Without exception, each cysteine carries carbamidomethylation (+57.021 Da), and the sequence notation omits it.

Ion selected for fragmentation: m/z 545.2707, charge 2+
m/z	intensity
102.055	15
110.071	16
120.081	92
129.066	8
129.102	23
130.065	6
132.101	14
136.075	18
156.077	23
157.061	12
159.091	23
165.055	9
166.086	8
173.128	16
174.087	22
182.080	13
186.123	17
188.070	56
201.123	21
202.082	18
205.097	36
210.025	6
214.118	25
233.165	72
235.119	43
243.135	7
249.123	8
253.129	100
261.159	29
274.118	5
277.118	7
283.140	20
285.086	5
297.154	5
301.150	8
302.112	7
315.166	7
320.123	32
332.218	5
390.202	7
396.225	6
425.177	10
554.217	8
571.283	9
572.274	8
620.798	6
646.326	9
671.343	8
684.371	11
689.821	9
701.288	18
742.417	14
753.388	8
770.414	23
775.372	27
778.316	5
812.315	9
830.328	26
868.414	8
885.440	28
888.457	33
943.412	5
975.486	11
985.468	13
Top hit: NSLERAVDW
Assignment confidence: high
Runners-up: none found
Monoisotopic mass: 1088.5251 Da
Mass error: +1.6 ppm
Explained intensity: 28%
Cleavages seen: 7 of 8
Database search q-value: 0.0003
From protein: Ubiquitin carboxyl-terminal hydrolase 5 (USP5, P45974)
Location: 750-758
Species: Homo sapiens
Neutral mass: 1088.527 Da
Order not fixed by the main ion series: R5-A6
Ion assignments:
205.097: y1
888.457: y7
320.123: y2
885.440: b8
775.372: y6
159.091: immonium W
770.414: b7
174.087: a2
202.082: b2
102.055: immonium E
742.417: a7
975.486: y8
646.326: y5
671.343: b6
868.414: b8-NH3
753.388: b7-NH3
315.166: b3
302.112: y2-H2O
297.154: b3-H2O

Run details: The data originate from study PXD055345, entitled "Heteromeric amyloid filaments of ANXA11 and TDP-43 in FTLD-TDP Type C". Biological source: Homo sapiens. The protease here was chymotrypsin. Instrument: Q Exactive Plus; fragmentation: HCD.